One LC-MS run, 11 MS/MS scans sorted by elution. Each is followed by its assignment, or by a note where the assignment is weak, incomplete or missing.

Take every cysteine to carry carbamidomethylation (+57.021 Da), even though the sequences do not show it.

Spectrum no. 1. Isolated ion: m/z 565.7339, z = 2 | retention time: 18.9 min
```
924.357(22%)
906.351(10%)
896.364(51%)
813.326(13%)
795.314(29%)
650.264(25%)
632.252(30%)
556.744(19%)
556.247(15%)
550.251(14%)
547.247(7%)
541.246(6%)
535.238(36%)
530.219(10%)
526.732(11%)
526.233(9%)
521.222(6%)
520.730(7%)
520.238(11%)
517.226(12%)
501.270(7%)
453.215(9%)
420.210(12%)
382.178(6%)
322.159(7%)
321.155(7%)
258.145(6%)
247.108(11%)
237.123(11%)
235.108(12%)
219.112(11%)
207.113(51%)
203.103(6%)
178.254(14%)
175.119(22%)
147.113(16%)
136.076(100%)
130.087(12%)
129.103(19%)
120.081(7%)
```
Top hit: AYTYDN[Ammonia-loss]GSEK
Posterior probability: 0.75
Other contenders: other (prob. 0.25)
Measured neutral mass: 1129.453 Da
Peak identities: 147.11 -> y1 | 420.21 -> y4 | 517.23 -> y5 | 632.25 -> y6 | 795.31 -> y7 | 896.36 -> y8 | 530.22 -> y9++ | 235.11 -> b2 | 129.10 -> y1-H2O | 130.09 -> y1-NH3 | 258.15 -> y2-H2O | 207.11 -> a2 | 136.08 -> immonium Y

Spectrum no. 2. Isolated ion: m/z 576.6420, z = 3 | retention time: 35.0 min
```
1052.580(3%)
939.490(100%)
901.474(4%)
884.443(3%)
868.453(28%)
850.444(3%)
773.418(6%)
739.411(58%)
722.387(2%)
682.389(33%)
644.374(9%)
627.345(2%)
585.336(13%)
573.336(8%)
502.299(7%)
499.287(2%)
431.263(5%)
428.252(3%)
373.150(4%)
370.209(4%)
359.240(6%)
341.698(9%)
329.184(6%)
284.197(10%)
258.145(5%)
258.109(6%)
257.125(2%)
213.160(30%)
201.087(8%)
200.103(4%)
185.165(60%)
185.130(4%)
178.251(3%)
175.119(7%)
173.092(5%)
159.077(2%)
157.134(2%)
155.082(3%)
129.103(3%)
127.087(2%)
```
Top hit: TGVAVAQAQQEAAAGQVK as its M+1 isotope
Posterior probability: 0.90
Elemental formula: C72H123N23O26; Calculated mass: 1725.9010 Da; Measured neutral mass: 1726.904 Da (M+1 peak)
Peak identities: 431.26 -> y4 | 502.30 -> y5 | 573.34 -> y6 | 644.37 -> y7 | 773.42 -> y8 | 901.47 -> y9 | 159.08 -> b2 | 258.15 -> b3 | 329.18 -> b4 | 428.25 -> b5 | 499.29 -> b6 | 627.35 -> b7 | 129.10 -> y1-H2O | 884.44 -> y9-NH3

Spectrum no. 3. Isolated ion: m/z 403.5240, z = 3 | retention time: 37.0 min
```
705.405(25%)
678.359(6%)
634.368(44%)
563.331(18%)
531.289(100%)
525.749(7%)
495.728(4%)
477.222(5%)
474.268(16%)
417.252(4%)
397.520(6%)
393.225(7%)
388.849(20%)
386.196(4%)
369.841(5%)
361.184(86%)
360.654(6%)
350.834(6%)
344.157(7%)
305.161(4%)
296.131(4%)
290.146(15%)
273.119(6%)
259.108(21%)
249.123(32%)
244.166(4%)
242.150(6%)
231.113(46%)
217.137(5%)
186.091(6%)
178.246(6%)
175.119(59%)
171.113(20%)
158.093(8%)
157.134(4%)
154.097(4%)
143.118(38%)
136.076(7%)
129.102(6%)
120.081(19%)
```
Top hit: GTPAVAQELER + a calcium ion in place of two protons (+37.947 Da) (site open)
Posterior probability: 0.30
Other contenders: other (prob. 0.70)
Measured neutral mass: 1207.550 Da
Peak identities: 175.12 -> y1 | 417.25 -> y3 | 477.22 -> y8++ | 525.75 -> y9++ | 350.83 -> y9+++ | 158.09 -> y1-NH3 | 397.52 -> precursor-H2O+++

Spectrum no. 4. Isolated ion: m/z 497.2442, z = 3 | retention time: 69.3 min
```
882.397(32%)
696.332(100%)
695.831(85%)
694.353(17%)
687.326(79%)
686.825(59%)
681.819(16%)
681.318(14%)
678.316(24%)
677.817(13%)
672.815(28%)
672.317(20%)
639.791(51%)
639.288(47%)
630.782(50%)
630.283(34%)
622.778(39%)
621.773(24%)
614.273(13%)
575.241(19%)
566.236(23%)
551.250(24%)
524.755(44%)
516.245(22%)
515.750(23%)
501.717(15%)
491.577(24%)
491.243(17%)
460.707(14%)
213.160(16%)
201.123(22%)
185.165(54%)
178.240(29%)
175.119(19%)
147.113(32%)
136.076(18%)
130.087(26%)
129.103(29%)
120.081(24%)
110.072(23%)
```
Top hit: VLNDHLLEELEK plus a calcium ion in place of two protons (+37.947 Da), site not determined
Posterior probability: 0.40
Other contenders: other (prob. 0.60)
Measured neutral mass: 1488.711 Da
Peak identities: 147.11 -> y1 | 524.76 -> y8++ | 639.29 -> y10++ | 695.83 -> y11++ | 213.16 -> b2 | 551.25 -> b9++ | 672.32 -> b11++ | 129.10 -> y1-H2O | 130.09 -> y1-NH3 | 515.75 -> y8-H2O++ | 516.25 -> y8-NH3++ | 630.28 -> y10-H2O++ | 630.78 -> y10-NH3++ | 686.83 -> y11-H2O++ | 185.17 -> a2 | 491.24 -> precursor-H2O+++ | 110.07 -> immonium H | 491.58 -> precursor-H2O+++ 13C | 639.79 -> y10++ 13C | 672.82 -> b11++ 13C | 687.33 -> y11-H2O++ 13C | 696.33 -> y11++ 13C

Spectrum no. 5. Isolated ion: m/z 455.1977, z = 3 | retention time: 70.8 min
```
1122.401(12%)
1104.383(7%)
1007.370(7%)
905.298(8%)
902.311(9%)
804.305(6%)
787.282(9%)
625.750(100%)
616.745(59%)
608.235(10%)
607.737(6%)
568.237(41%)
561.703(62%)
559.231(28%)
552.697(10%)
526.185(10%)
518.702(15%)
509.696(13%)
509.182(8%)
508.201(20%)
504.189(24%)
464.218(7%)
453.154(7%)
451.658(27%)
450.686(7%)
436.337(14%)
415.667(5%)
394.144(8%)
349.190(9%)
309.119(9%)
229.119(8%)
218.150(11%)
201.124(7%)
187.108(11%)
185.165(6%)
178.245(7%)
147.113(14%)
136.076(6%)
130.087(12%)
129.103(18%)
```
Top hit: IDVIEYEDMAK, carrying a calcium ion in place of two protons (+37.947 Da) at an undetermined site
Posterior probability: 0.90
Protein match: Pyruvate:ferredoxin oxidoreductase (Moth_0064, Q2RMD6); Measured neutral mass: 1362.571 Da
Peak identities: 147.11 -> y1 | 218.15 -> y2 | 349.19 -> y3 | 464.22 -> y4 | 518.70 -> y8++ | 568.24 -> y9++ | 625.75 -> y10++ | 229.12 -> b2 | 129.10 -> y1-H2O | 130.09 -> y1-NH3 | 905.30 -> y7-H2O | 453.15 -> y7-H2O++ | 509.70 -> y8-H2O++ | 559.23 -> y9-H2O++ | 616.75 -> y10-H2O++ | 201.12 -> a2 | 136.08 -> immonium Y

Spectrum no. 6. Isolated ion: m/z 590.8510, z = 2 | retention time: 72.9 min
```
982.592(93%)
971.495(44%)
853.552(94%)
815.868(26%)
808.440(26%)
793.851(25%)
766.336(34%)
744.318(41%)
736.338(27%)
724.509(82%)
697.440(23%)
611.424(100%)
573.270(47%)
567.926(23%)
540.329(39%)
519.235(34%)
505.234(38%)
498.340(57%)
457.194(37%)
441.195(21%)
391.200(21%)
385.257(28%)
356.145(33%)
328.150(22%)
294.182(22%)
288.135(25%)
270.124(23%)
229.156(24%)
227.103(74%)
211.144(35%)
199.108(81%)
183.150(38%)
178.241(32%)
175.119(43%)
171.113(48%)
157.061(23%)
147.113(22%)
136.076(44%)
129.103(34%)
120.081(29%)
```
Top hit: TPEEIIIRPL
Posterior probability: 0.99
Elemental formula: C54H93N13O16; Calculated mass: 1179.6863 Da; Protein match: Large ribosomal subunit protein uL23 (rplW, Q2RFP9); Measured neutral mass: 1179.687 Da
Peak identities: 229.16 -> y2 | 385.26 -> y3 | 498.34 -> y4 | 611.42 -> y5 | 724.51 -> y6 | 853.55 -> y7 | 982.59 -> y8 | 540.33 -> y9++ | 199.11 -> b2 | 328.15 -> b3 | 457.19 -> b4 | 211.14 -> y2-H2O | 171.11 -> a2 | 227.10 -> int(PE) | 356.15 -> int(PEE)

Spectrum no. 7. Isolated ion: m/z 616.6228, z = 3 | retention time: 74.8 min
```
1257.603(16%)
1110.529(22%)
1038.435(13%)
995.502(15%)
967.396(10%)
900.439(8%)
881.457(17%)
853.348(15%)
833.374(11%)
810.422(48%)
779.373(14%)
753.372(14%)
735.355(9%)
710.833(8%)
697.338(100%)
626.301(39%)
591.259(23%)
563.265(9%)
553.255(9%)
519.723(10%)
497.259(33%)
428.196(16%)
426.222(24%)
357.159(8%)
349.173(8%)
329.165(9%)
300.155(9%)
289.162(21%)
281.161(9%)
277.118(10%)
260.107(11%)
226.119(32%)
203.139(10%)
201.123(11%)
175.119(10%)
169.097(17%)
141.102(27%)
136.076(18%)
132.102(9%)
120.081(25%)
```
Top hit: PAGMAYFDNALAEAHGGR
Posterior probability: 0.99
Elemental formula: C80H118N24O25S; Calculated mass: 1846.8421 Da; Measured neutral mass: 1846.847 Da
Peak identities: 175.12 -> y1 | 289.16 -> y3 | 426.22 -> y4 | 497.26 -> y5 | 626.30 -> y6 | 697.34 -> y7 | 349.17 -> y7++ | 810.42 -> y8 | 881.46 -> y9 | 995.50 -> y10 | 1110.53 -> y11 | 1257.60 -> y12 | 710.83 -> y13++ | 169.10 -> b2 | 226.12 -> b3 | 357.16 -> b4 | 428.20 -> b5 | 591.26 -> b6 | 853.35 -> b8 | 967.40 -> b9 | 1038.44 -> b10 | 141.10 -> a2 | 329.17 -> a4 | 563.27 -> a6 | 260.11 -> int(AGM) | 120.08 -> immonium F | 136.08 -> immonium Y

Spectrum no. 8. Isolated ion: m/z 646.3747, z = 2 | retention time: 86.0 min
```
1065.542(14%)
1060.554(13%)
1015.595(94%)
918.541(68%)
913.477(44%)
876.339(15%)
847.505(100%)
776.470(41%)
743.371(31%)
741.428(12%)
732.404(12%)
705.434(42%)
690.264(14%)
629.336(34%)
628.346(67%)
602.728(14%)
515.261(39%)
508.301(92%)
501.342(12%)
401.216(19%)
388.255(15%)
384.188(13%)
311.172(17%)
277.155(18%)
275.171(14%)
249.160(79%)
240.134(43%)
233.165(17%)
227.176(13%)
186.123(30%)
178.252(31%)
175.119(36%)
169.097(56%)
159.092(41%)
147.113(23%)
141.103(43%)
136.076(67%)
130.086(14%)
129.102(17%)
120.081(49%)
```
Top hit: YLPAAAGFLLQK
Posterior probability: 0.99
Elemental formula: C63H98N14O15; Calculated mass: 1290.7336 Da; Measured neutral mass: 1290.735 Da
Peak identities: 147.11 -> y1 | 275.17 -> y2 | 388.26 -> y3 | 501.34 -> y4 | 705.43 -> y6 | 776.47 -> y7 | 847.51 -> y8 | 918.54 -> y9 | 1015.60 -> y10 | 508.30 -> y10++ | 277.16 -> b2 | 129.10 -> y1-H2O | 130.09 -> y1-NH3 | 249.16 -> a2 | 141.10 -> int(PA-CO) | 169.10 -> int(PA) | 227.18 -> int(LL) | 240.13 -> int(PAA) | 311.17 -> int(PAAA) | 515.26 -> int(PAAAGF) | 120.08 -> immonium F | 136.08 -> immonium Y

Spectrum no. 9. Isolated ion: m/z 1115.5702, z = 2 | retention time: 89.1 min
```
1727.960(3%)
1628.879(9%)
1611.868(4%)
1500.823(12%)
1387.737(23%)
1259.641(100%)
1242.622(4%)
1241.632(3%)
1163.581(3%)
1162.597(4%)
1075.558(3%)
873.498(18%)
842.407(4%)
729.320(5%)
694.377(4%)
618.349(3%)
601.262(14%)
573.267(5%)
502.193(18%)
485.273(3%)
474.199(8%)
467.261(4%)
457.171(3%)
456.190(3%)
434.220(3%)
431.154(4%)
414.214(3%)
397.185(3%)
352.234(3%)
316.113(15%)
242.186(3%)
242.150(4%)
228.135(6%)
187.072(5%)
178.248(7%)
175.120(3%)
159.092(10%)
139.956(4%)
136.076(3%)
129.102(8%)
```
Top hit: ADEWVQLKPSSDAALALGMAR as its M+1 isotope
Posterior probability: 0.99
Elemental formula: C97H157N27O31S; Calculated mass: 2228.1260 Da; Measured neutral mass: 2229.126 Da (M+1 peak)
Peak identities: 175.12 -> y1 | 434.22 -> y4 | 873.50 -> y9 | 1075.56 -> y11 | 1162.60 -> y12 | 1259.64 -> y13 | 1387.74 -> y14 | 694.38 -> y14++ | 1500.82 -> y15 | 1628.88 -> y16 | 1727.96 -> y17 | 187.07 -> b2 | 316.11 -> b3 | 502.19 -> b4 | 601.26 -> b5 | 729.32 -> b6 | 842.41 -> b7 | 1242.62 -> y13-NH3 | 1611.87 -> y16-NH3 | 474.20 -> a4 | 573.27 -> a5 | 228.14 -> int(VQ) | 242.15 -> int(QL) | 242.19 -> int(LK) | 414.21 -> int(WVQ) | 431.15 -> int(DEW) | 159.09 -> immonium W

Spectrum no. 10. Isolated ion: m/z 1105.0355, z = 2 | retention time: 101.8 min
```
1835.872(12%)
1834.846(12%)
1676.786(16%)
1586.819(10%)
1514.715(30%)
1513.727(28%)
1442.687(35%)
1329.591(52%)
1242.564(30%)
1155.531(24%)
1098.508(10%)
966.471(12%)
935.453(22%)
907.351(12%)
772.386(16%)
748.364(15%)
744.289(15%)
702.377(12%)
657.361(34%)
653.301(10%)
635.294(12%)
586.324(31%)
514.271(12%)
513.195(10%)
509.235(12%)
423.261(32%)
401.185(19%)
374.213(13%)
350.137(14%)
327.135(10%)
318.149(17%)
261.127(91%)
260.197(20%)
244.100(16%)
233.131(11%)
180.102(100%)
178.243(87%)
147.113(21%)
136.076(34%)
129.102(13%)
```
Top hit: IM[Oxidation]LGTYALSSGYYDAYYLK as its M+1 isotope
Posterior probability: 0.99
Elemental formula: C104H150N20O31S; Calculated mass: 2207.0497 Da; Measured neutral mass: 2208.056 Da (M+1 peak)
Peak identities: 147.11 -> y1 | 260.20 -> y2 | 423.26 -> y3 | 586.32 -> y4 | 657.36 -> y5 | 772.39 -> y6 | 935.45 -> y7 | 1098.51 -> y8 | 1155.53 -> y9 | 1242.56 -> y10 | 1329.59 -> y11 | 1442.69 -> y12 | 1513.73 -> y13 | 1676.79 -> y14 | 1834.85 -> y16 | 261.13 -> b2 | 374.21 -> b3 | 129.10 -> y1-H2O | 514.27 -> b5-H2O | 748.36 -> b7-H2O | 233.13 -> a2 | 318.15 -> int(M[Oxidation]LG) | 327.14 -> int(YY) | 350.14 -> int(YDA) | 513.20 -> int(YYDA) | 136.08 -> immonium Y

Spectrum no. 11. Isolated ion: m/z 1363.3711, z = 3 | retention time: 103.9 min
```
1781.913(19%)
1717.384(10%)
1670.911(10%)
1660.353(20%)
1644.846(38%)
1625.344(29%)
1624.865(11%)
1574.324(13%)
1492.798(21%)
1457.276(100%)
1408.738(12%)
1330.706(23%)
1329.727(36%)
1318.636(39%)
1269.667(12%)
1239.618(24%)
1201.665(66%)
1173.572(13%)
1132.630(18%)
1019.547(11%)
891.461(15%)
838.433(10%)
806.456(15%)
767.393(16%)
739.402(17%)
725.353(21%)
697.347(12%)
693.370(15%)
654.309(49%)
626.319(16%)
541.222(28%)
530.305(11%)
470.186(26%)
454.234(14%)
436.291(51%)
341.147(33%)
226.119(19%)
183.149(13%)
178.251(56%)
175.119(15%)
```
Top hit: LPQDEALATYAPPLKPEEEVIHWEQPAQVIYNQIR as its M+2 isotope
Posterior probability: 0.99
Elemental formula: C187H285N47O56; Calculated mass: 4085.0898 Da; Measured neutral mass: 4087.091 Da (M+2 peak)
Peak identities: 175.12 -> y1 | 530.31 -> y4 | 693.37 -> y5 | 806.46 -> y6 | 1201.67 -> y10 | 1329.73 -> y11 | 1644.85 -> y13 | 1781.91 -> y14 | 891.46 -> y14++ | 1239.62 -> y20++ | 1408.74 -> y23++ | 1457.28 -> y24++ | 1492.80 -> y25++ | 1574.32 -> y26++ | 1624.87 -> y27++ | 1660.35 -> y28++ | 454.23 -> b4 | 654.31 -> b6 | 767.39 -> b7 | 838.43 -> b8 | 1173.57 -> b11 | 183.15 -> a2 | 626.32 -> a6 | 739.40 -> a7 | 226.12 -> int(PQ) | 341.15 -> int(PQD) | 436.29 -> int(PPLK) | 470.19 -> int(PQDE) | 541.22 -> int(PQDEA)

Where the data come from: Sample organism: Moorella thermoacetica ATCC 39073. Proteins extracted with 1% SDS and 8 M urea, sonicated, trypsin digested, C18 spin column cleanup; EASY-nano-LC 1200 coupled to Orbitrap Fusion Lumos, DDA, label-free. The sample: strain: ATCC 39073. Enzyme used for proteolysis: trypsin. Mass spectrometer Orbitrap Fusion Lumos, fragmentation HCD.